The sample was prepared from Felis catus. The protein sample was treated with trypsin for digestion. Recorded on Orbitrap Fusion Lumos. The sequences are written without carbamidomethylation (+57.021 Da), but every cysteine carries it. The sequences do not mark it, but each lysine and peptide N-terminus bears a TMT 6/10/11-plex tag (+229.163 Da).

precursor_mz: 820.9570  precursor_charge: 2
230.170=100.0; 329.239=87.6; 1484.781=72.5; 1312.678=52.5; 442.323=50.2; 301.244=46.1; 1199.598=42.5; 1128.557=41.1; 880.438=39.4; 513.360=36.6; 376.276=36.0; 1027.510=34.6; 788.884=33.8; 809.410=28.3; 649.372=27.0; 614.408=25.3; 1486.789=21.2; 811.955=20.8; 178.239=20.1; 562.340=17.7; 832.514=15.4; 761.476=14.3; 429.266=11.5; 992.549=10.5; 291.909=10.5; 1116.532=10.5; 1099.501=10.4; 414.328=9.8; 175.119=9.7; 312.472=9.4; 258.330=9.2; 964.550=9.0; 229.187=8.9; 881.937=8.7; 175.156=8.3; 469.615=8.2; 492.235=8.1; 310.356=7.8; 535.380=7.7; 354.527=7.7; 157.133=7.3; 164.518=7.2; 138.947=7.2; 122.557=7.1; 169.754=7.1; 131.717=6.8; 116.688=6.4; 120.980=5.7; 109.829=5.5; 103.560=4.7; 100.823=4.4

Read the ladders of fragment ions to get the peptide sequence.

The precursor sits at m/z 820.9570 with charge 2+, so the neutral mass is 1639.899 Da.

Take water plus a proton (19.018) as the start and read the y series from the C-terminus:
y1 376.276: +357.258 = K(+229.16)
y ion 562.340: +186.064 = a gap consistent with W, or A + D, or E + G
y ion 649.372: +87.032 = S
y ion 809.410: +160.038 = C(+57.02)
y ion 880.438: +71.028 = A
y ion 1027.510: +147.072 = F
y ion 1128.557: +101.047 = T
y ion 1199.598: +71.041 = A
y ion 1312.678: +113.080 = L/I
Mass difference, last y ion to MH+: 328.23 = V with the terminal +229.16

b ladder (N-terminus first), start = proton (1.007):
b1 329.239: +328.232 = V with the terminal +229.16
b2 442.323: +113.084 = L/I
b3 513.360: +71.037 = A
b4 614.408: +101.048 = T
b5 761.476: +147.068 = F
b6 832.514: +71.038 = A
b7 992.549: +160.035 = C(+57.02)

That gives VLATFACS[gap 186.064]K; these steps do not settle the rest. L = Leu or Ile.

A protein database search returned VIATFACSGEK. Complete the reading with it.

186.064 Da is GE, whose residues add up to 186.064.
Its calculated mass is 1639.901 Da, and the precursor gives 1639.899.

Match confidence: secure, 99%
Fragment assignments:
376.276,y1
562.340,y3
649.372,y4
809.410,y5
880.438,y6
1027.510,y7
1128.557,y8
1199.598,y9
1312.678,y10
329.239,b1
442.323,b2
513.360,b3
614.408,b4
761.476,b5
832.514,b6
992.549,b7
301.244,a1
414.328,a2
964.550,a7
811.955,parent-H2O++
230.170,tag ion